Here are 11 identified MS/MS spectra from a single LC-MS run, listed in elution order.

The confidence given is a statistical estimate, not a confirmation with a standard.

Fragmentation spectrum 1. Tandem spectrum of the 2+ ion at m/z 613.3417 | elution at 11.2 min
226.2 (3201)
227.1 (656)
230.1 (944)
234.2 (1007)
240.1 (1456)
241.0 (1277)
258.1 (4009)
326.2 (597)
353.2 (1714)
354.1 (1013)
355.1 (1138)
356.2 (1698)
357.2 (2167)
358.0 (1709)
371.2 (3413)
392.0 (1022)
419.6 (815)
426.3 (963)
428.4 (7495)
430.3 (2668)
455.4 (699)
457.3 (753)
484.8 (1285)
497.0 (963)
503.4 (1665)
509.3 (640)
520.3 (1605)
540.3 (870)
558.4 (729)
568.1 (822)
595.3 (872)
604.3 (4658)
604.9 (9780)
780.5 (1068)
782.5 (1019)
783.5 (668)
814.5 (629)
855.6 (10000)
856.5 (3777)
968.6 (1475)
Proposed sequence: QEIPAEKPVSK (confidence 99%)
Formula: C54H92N14O18
Precursor error: -2.1 ppm
Intensity explained: 55%
Protein match: Anthranilate synthase component 1 (trpE, B8I0U7)
Location: 198-208
Organism: Ruminiclostridium cellulolyticum
Neutral mass: 1224.669 Da
Fragment matches: 234.2 = y2, 430.3 = y4, 558.4 = y5, 855.6 = y8, 428.4 = y8^2+, 968.6 = y9, 484.8 = y9^2+, 258.1 = b2, 371.2 = b3, 497.0 = b9^2+, 240.1 = b2-H2O, 353.2 = b3-H2O, 230.1 = a2, 604.3 = parent-H2O^2+, 856.5 = y8 iso1

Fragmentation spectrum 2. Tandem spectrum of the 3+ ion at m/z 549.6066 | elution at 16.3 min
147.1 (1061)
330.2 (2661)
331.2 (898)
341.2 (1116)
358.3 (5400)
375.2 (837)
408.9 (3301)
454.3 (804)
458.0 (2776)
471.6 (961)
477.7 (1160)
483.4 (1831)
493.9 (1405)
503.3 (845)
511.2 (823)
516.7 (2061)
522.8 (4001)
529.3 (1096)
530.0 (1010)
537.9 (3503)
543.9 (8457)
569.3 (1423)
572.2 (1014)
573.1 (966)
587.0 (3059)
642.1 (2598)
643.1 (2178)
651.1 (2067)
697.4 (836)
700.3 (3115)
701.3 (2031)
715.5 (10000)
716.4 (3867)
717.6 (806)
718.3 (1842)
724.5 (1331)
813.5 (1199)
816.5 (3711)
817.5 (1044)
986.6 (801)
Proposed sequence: QAM(ox)QDAGLTPDKIDK (confidence 99%)
Formula: C68H115N19O26S
Precursor error: -0.1 ppm
Intensity explained: 74%
Protein match: Chaperone protein DnaK (dnaK, B8I305)
Location: 293-307
Organism: Ruminiclostridium cellulolyticum
Neutral mass: 1645.798 Da
Fragment matches: 147.1 = y1, 375.2 = y3, 503.3 = y4, 715.5 = y6, 816.5 = y7, 408.9 = y7^2+, 986.6 = y9, 493.9 = y9^2+, 529.3 = y10^2+, 587.0 = y11^2+, 651.1 = y12^2+, 724.5 = y13^2+, 483.4 = y13^3+, 718.3 = b7, 697.4 = y6-H2O, 642.1 = y12-H2O^2+, 330.2 = b3-NH3, 572.2 = b5-H2O, 700.3 = b7-H2O, 813.5 = b8-H2O, 458.0 = b9-H2O^2+, 358.3 = y6^2+ or y3-NH3, 543.9 = parent-H2O^3+, 716.4 = y6 iso1, 817.5 = y7 iso1

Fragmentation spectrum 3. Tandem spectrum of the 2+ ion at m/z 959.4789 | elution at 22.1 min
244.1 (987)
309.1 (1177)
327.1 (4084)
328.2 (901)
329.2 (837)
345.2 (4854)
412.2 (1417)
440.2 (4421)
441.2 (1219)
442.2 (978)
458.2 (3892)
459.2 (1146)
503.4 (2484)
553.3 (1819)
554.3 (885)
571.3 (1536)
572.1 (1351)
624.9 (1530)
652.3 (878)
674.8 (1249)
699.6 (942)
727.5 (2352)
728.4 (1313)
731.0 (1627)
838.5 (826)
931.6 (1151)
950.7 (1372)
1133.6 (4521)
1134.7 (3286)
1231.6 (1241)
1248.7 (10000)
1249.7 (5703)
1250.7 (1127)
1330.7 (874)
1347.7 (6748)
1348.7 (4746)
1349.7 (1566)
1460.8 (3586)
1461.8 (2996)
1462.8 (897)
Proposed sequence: ENTIIVDGNGSAEDIKSR (confidence 90%)
Formula: C78H132N24O32
Precursor error: -0.4 ppm
Intensity explained: 79%
Protein match: Chaperonin GroEL (groEL, B8I5W0)
Location: 326-343
Organism: Ruminiclostridium cellulolyticum
Neutral mass: 1916.943 Da
Fragment matches: 503.4 = y4, 1133.6 = y11, 1248.7 = y12, 624.9 = y12^2+, 1347.7 = y13, 1460.8 = y14, 731.0 = y14^2+, 244.1 = b2, 345.2 = b3, 458.2 = b4, 571.3 = b5, 1231.6 = y12-NH3, 1330.7 = y13-NH3, 327.1 = b3-H2O, 440.2 = b4-H2O, 553.3 = b5-H2O, 652.3 = b6-H2O, 950.7 = parent-H2O^2+, 459.2 = b4 iso1, 1134.7 = y11 iso1, 1249.7 = y12 iso1, 1348.7 = y13 iso1, 1461.8 = y14 iso1

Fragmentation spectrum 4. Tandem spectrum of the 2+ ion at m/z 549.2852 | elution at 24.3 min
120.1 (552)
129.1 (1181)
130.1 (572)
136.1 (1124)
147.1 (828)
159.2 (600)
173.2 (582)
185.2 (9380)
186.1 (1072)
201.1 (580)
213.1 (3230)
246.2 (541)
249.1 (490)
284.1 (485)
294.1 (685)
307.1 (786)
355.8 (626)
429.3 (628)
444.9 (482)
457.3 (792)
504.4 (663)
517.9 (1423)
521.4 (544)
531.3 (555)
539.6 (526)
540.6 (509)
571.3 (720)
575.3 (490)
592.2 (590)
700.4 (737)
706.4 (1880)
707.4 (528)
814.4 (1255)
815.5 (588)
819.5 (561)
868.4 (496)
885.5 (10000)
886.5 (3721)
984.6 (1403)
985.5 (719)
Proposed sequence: LVANENYFK (confidence 99%)
Formula: C51H76N12O15
Precursor error: +0.5 ppm
Intensity explained: 71%
Protein match: Extracellular solute-binding protein family 5 (Ccel_1768, B8I2X6)
Location: 263-271
Organism: Ruminiclostridium cellulolyticum
Neutral mass: 1096.556 Da
Fragment matches: 147.1 = y1, 294.1 = y2, 457.3 = y3, 571.3 = y4, 700.4 = y5, 814.4 = y6, 885.5 = y7, 984.6 = y8, 213.1 = b2, 284.1 = b3, 129.1 = y1-H2O, 868.4 = y7-NH3, 185.2 = a2, 120.1 = imm(F), 136.1 = imm(Y), 815.5 = y6 iso1, 886.5 = y7 iso1, 985.5 = y8 iso1

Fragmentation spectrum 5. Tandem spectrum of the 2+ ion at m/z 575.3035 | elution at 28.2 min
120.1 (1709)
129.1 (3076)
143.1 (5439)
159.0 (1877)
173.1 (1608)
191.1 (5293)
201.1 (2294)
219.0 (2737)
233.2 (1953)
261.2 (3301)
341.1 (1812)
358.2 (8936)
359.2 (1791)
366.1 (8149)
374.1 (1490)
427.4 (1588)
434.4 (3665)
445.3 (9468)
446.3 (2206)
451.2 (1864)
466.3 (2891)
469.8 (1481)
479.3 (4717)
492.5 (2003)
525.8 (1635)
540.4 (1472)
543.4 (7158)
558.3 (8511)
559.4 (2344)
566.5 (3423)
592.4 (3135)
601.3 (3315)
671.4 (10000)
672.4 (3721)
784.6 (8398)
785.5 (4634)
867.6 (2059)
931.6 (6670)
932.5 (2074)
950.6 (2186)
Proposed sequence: SMM(ox)IILSPNK (confidence 99%)
Formula: C49H88N12O15S2
Precursor error: -0.8 ppm
Intensity explained: 72%
Protein match: Translation initiation factor IF-3 (infC, B8I6V5)
Location: 166-175
Organism: Ruminiclostridium cellulolyticum
Neutral mass: 1148.592 Da
Fragment matches: 261.2 = y2, 358.2 = y3, 445.3 = y4, 558.3 = y5, 671.4 = y6, 784.6 = y7, 931.6 = y8, 466.3 = y8^2+, 366.1 = b3, 479.3 = b4, 592.4 = b5, 129.1 = y1-H2O, 427.4 = y4-H2O, 540.4 = y5-H2O, 201.1 = b2-H2O, 191.1 = a2, 451.2 = a4, 566.5 = parent-H2O^2+, 359.2 = y3 iso1, 446.3 = y4 iso1, 559.4 = y5 iso1, 672.4 = y6 iso1, 785.5 = y7 iso1, 932.5 = y8 iso1

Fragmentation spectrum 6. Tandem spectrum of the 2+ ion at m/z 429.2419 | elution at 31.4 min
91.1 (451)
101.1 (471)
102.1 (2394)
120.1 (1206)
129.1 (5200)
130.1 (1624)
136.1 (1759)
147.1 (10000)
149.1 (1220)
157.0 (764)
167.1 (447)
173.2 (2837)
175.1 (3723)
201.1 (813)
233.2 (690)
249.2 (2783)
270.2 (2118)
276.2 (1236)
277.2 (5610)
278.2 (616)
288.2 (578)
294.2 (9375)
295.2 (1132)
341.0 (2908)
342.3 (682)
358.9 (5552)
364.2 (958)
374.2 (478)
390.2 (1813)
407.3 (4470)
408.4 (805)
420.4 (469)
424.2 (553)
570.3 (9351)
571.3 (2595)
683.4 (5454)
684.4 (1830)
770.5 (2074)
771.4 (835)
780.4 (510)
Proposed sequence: SSIYLFK (confidence 99%)
Formula: C42H64N8O11
Precursor error: -0.2 ppm
Intensity explained: 72%
Protein match: Tetratricopeptide TPR_2 repeat protein (Ccel_3209, B8I0U3)
Location: 8-14
Organism: Ruminiclostridium cellulolyticum
Neutral mass: 856.469 Da
Fragment matches: 294.2 = y2, 407.3 = y3, 570.3 = y4, 683.4 = y5, 770.5 = y6, 175.1 = b2, 288.2 = b3, 129.1 = y1-H2O, 276.2 = y2-H2O, 277.2 = y2-NH3, 390.2 = y3-NH3, 157.0 = b2-H2O, 270.2 = b3-H2O, 147.1 = y1 or a2, 420.4 = parent-H2O^2+, 120.1 = imm(F), 136.1 = imm(Y), 408.4 = y3 iso1, 571.3 = y4 iso1, 684.4 = y5 iso1, 771.4 = y6 iso1

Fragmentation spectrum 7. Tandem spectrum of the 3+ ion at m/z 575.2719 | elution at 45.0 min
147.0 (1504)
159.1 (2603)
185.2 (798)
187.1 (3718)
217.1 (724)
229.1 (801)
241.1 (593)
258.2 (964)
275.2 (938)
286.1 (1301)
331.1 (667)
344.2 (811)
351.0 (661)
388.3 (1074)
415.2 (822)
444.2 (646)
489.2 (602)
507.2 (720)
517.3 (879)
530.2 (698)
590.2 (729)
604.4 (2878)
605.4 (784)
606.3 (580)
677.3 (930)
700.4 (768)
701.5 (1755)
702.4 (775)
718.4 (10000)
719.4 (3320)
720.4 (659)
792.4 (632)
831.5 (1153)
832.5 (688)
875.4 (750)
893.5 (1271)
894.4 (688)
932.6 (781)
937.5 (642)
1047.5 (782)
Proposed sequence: DAVEDFDTINSELQK (confidence 99%)
Formula: C73H114N18O30
Precursor error: -0.6 ppm
Intensity explained: 82%
Protein match: GTPase Obg (obg, B8I179)
Location: 253-267
Organism: Ruminiclostridium cellulolyticum
Neutral mass: 1722.794 Da
Fragment matches: 147.0 = y1, 275.2 = y2, 388.3 = y3, 517.3 = y4, 604.4 = y5, 718.4 = y6, 831.5 = y7, 932.6 = y8, 1047.5 = y9, 187.1 = b2, 286.1 = b3, 415.2 = b4, 530.2 = b5, 677.3 = b6, 792.4 = b7, 893.5 = b8, 700.4 = y6-H2O, 701.5 = y6-NH3, 875.4 = b8-H2O, 159.1 = a2, 258.2 = a3 or y2-NH3, 605.4 = y5 iso1, 702.4 = y6-NH3 iso1, 719.4 = y6 iso1, 832.5 = y7 iso1, 894.4 = b8 iso1

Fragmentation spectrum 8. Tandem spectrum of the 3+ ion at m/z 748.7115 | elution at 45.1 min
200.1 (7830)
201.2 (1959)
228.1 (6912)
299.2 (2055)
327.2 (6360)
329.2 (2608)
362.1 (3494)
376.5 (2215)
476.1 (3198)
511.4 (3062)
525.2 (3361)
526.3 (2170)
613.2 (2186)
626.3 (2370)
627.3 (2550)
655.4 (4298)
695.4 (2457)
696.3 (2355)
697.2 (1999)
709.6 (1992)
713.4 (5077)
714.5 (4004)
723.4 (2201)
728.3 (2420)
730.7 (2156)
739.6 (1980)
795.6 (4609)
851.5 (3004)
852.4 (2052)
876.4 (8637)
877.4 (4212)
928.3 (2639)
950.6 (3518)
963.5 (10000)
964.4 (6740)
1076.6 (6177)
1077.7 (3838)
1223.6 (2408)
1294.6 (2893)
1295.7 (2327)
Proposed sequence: NLVQAEPVVAM(ox)LSYSTYGSAK (confidence 99%)
Formula: C99H158N24O33S
Precursor error: -0.8 ppm
Intensity explained: 74%
Protein match: Phosphate acetyltransferase (Ccel_2137, B8I448)
Location: 196-216
Organism: Ruminiclostridium cellulolyticum
Neutral mass: 2243.113 Da
Fragment matches: 362.1 = y4, 525.2 = y5, 626.3 = y6, 713.4 = y7, 876.4 = y8, 963.5 = y9, 1076.6 = y10, 1223.6 = y11, 1294.6 = y12, 795.6 = y15^2+, 228.1 = b2, 327.2 = b3, 655.4 = b6, 851.5 = b8, 950.6 = b9, 511.4 = b10^2+, 695.4 = y7-H2O, 299.2 = a3, 200.1 = a2 or y2-H2O, 852.4 = b8 iso1, 877.4 = y8 iso1, 964.4 = y9 iso1, 1077.7 = y10 iso1, 1295.7 = y12 iso1

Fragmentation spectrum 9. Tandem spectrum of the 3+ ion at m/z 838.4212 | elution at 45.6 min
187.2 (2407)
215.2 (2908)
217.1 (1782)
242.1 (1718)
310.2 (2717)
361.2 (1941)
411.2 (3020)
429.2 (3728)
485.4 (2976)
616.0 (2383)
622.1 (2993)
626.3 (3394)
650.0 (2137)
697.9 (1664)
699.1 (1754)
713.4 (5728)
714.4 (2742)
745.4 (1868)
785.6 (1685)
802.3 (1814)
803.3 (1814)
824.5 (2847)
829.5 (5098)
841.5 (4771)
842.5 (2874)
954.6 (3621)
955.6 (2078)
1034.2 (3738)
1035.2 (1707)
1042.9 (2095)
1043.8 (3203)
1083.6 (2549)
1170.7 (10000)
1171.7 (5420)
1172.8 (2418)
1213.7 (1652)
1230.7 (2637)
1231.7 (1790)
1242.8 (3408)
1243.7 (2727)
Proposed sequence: ITLTPNGNTFNGISELQSSQYTK (confidence 90%)
Formula: C109H173N29O39
Precursor error: -1.1 ppm
Intensity explained: 62%
Protein match: Cellulosome anchoring protein cohesin region (Ccel_0728, B8I7V0)
Location: 216-238
Organism: Ruminiclostridium cellulolyticum
Neutral mass: 2512.242 Da
Fragment matches: 411.2 = y3, 626.3 = y5, 713.4 = y6, 841.5 = y7, 954.6 = y8, 1083.6 = y9, 1170.7 = y10, 215.2 = b2, 429.2 = b4, 1230.7 = b12, 616.0 = b12^2+, 824.5 = y7-NH3, 1034.2 = y19-H2O^2+, 310.2 = b3-H2O, 187.2 = a2, 1042.9 = y19^2+ or b20-H2O^2+, 714.4 = y6 iso1, 842.5 = y7 iso1, 955.6 = y8 iso1, 1171.7 = y10 iso1, 1231.7 = b12 iso1

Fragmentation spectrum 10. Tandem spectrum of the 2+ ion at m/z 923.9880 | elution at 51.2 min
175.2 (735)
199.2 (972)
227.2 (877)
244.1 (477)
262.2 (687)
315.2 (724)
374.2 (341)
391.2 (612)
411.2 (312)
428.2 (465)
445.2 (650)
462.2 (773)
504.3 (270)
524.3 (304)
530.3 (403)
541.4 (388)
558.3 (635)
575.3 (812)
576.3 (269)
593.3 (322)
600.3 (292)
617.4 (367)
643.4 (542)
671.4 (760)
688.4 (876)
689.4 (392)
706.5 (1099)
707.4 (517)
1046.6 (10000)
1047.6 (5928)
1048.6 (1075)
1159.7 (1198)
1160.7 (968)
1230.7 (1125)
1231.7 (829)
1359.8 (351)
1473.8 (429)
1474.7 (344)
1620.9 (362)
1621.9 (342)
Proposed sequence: LIFNEAIPQDLGFVDR (confidence 99%)
Formula: C85H131N21O25
Precursor error: -0.6 ppm
Intensity explained: 77%
Protein match: DNA-directed RNA polymerase subunit beta' (rpoC, B8I5N3)
Location: 561-576
Organism: Ruminiclostridium cellulolyticum
Neutral mass: 1845.961 Da
Fragment matches: 175.2 = y1, 593.3 = y5, 706.5 = y6, 1046.6 = y9, 1159.7 = y10, 1230.7 = y11, 1359.8 = y12, 1473.8 = y13, 1620.9 = y14, 227.2 = b2, 374.2 = b3, 617.4 = b5, 688.4 = b6, 575.3 = y5-H2O, 600.3 = b5-NH3, 671.4 = b6-NH3, 199.2 = a2, 707.4 = y6 iso1, 1047.6 = y9 iso1, 1160.7 = y10 iso1, 1231.7 = y11 iso1, 1474.7 = y13 iso1, 1621.9 = y14 iso1

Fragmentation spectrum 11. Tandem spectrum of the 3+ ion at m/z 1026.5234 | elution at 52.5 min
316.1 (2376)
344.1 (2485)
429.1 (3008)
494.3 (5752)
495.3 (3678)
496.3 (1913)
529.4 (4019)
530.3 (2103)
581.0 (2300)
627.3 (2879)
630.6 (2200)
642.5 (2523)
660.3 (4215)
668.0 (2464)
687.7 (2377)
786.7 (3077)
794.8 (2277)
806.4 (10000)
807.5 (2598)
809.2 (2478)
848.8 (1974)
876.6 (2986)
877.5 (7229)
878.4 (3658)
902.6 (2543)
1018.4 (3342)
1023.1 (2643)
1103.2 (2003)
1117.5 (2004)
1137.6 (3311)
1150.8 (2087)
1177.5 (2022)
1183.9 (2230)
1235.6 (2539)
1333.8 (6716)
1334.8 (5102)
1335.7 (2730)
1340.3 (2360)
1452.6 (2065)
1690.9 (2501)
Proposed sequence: GAM(ox)ATVLGPDMLTIVEEPVFIAPSQPYSK (confidence 85%)
Formula: C139H221N31O43S2
Precursor error: -0.6 ppm
Intensity explained: 42%
Protein match: Glycoside hydrolase family 43 (Ccel_1011, B8I9B3)
Location: 170-198
Organism: Ruminiclostridium cellulolyticum
Neutral mass: 3076.548 Da
Fragment matches: 494.3 = y4, 806.4 = y7, 877.5 = y8, 1137.6 = y10, 1333.8 = y12, 1690.9 = y15, 902.6 = y16^2+, 660.3 = b7, 807.5 = y7 iso1, 878.4 = y8 iso1, 1334.8 = y12 iso1

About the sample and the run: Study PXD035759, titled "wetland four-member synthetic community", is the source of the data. Sample details: organism: Ruminiclostridium cellulolyticum + Desulfovibrio vulgaris + Methanospirillum hungatei + Methanosaeta concilii; strain: H10 + Hildenborough + JF-1 + GP6; material: cells (quad-culture cell pellet); medium: modified VM medium with 10 g/L cellulose. Digestion enzyme: trypsin. Run on LTQ Orbitrap Elite, fragmented with HCD. Expect fragment mass errors of up to 0.5 m/z.